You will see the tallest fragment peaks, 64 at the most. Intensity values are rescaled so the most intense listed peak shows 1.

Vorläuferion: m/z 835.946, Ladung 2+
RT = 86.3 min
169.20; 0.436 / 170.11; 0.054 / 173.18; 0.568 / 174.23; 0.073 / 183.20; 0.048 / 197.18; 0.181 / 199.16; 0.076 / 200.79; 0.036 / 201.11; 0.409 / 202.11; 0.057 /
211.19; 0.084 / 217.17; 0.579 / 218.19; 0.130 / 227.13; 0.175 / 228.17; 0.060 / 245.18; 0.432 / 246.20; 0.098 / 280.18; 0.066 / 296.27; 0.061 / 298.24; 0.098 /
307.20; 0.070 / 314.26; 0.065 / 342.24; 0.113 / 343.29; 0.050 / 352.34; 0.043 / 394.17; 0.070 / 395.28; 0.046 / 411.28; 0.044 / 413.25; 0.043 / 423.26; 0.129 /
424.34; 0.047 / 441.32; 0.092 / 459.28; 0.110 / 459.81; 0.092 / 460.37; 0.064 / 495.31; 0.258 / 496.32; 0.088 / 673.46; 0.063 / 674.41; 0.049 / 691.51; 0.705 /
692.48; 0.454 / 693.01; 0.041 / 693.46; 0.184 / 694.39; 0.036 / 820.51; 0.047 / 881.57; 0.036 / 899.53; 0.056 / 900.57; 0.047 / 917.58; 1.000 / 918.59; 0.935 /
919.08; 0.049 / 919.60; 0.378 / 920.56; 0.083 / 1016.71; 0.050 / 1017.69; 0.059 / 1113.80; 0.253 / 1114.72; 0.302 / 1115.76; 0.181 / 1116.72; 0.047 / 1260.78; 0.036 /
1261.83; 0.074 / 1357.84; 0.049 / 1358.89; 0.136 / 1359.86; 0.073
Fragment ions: a2 = 173.18, b2-H2O = 183.20, b2 = 201.11, b3-H2O = 296.27, y2 = 307.20, b3 = 314.26, y3 = 394.17, b4 = 411.28, y8 2+ = 459.28, y4 = 495.31, y4 isotope = 496.32, y6-H2O = 673.46, y6 = 691.51, y7 = 820.51, y8-H2O = 899.53, y8 = 917.58, y9 = 1016.71, y10 = 1113.80, y11 = 1260.78, y12 = 1357.84
Leading candidate: SILPFPVPEPVTSC(cam)K - 0.99
Modified residues: carbamidomethylation on C14; Elemental formula: C77H123N17O22S; Calculated mass: 1669.8749 Da; Explained intensity: 38%; Measured neutral mass: 1669.877 Da

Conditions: Cleaved with trypsin. Ion dissociation was performed by HCD. Fragments were measured at unit resolution, so match them within 0.5 m/z.